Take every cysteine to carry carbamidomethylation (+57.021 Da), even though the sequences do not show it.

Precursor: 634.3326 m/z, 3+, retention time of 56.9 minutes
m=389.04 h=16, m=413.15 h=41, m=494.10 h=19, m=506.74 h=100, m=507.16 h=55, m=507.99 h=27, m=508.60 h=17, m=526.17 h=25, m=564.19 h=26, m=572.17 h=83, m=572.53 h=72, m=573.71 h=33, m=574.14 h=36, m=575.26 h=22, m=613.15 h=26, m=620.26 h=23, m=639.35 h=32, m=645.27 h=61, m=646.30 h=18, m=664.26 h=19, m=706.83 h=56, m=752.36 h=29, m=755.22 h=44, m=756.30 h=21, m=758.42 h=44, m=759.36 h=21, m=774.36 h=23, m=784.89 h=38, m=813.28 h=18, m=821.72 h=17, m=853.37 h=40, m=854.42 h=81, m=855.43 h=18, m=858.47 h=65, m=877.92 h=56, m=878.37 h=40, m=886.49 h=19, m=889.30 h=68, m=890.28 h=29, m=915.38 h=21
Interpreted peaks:
- 413.15: y3 +HEK
- 526.17: y4 +I
- 639.35: y5 +L
- 752.36: y6 +I
- 915.38: y7 +Y
- 506.74: y8²⁺ +P
- 564.19: y9²⁺ +D
- 645.27: b5
- 774.36: b6 +E
- 889.30: b7 +D
- 813.28: b13²⁺
- 878.37: b14²⁺ +E
- 646.30: b5 13C
- 890.28: b7 13C
Top candidate: M(ox)RVELEDPYILIHEK (65%); else M(ox)RVELEDPYILLHEK (30%)
The sequence fits with Ile and with Leu.
Precursor neutral mass: 1899.976 Da

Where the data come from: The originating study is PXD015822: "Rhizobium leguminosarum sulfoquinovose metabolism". Origin (species): Rhizobium cf. leguminosarum. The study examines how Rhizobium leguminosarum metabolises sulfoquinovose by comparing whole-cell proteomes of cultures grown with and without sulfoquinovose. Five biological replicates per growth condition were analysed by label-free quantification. Proteins were proteolysed with trypsin. MS instrument: LTQ Orbitrap Elite | fragmentation: CID. Fragment m/z values are accurate only to about 0.5.